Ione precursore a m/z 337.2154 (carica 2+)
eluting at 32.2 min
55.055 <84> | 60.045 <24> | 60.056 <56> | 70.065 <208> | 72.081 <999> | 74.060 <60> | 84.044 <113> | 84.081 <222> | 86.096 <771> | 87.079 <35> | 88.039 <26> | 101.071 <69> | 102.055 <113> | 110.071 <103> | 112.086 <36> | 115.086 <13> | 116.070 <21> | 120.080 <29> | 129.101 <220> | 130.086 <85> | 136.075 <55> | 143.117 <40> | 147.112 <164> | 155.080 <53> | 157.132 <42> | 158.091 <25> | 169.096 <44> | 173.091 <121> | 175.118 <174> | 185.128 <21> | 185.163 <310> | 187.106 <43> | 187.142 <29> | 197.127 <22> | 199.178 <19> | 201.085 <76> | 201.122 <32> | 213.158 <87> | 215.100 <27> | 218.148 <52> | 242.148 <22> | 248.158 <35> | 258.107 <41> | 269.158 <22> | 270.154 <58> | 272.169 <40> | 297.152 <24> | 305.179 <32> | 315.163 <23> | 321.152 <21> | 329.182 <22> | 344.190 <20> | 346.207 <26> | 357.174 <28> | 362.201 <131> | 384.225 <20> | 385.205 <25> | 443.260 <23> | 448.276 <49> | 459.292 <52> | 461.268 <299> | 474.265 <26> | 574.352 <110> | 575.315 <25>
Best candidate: VLVGGTK
Assignment confidence: confident
Chemical formula: C30H56N8O9 | Calculated monoisotopic mass: 672.4170 Da | Precursor error: -1.2 ppm | Intensity explained: 63% | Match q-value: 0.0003 | Order taken from the database: none
Fragment matches:
55.055 <84> ? | 60.045 <24> ? | 60.056 <56> ? | 70.065 <208> ? | 72.081 <999> V immonium | 74.060 <60> T immonium | 84.044 <113> ? | 84.081 <222> K-NH3 immonium | 86.096 <771> L/I immonium | 87.079 <35> ? | 88.039 <26> ? | 101.071 <69> ? | 102.055 <113> ? | 110.071 <103> ? | 112.086 <36> ? | 115.086 <13> ? | 116.070 <21> ? | 120.080 <29> ? | 129.101 <220> y1-H2O | 130.086 <85> y1-NH3 | 136.075 <55> ? | 143.117 <40> ? | 147.112 <164> y1 | 155.080 <53> ? | 157.132 <42> ? | 158.091 <25> ? | 169.096 <44> ? | 173.091 <121> y4-NH3^2 | 175.118 <174> ? | 185.128 <21> ? | 185.163 <310> a2 | 187.106 <43> ? | 187.142 <29> ? | 197.127 <22> ? | 199.178 <19> ? | 201.085 <76> ? | 201.122 <32> ? | 213.158 <87> b2 | 215.100 <27> ? | 218.148 <52> ? | 242.148 <22> ? | 248.158 <35> y2 | 258.107 <41> ? | 269.158 <22> ? | 270.154 <58> ? | 272.169 <40> ? | 297.152 <24> ? | 305.179 <32> y3 | 315.163 <23> int(VGGT) | 321.152 <21> ? | 329.182 <22> ? | 344.190 <20> y4-H2O | 346.207 <26> ? | 357.174 <28> ? | 362.201 <131> y4 | 384.225 <20> ? | 385.205 <25> ? | 443.260 <23> y5-H2O | 448.276 <49> ? | 459.292 <52> ? | 461.268 <299> y5 | 474.265 <26> ? | 574.352 <110> y6 | 575.315 <25> ?

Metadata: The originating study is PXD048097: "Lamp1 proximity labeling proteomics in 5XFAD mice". The specimen is from Mus musculus. Experimental condition: treatment: proximity labeling with Lamp1 bait. Peptides were generated by digestion with trypsin. Data were collected with HCD fragmentation on Q Exactive.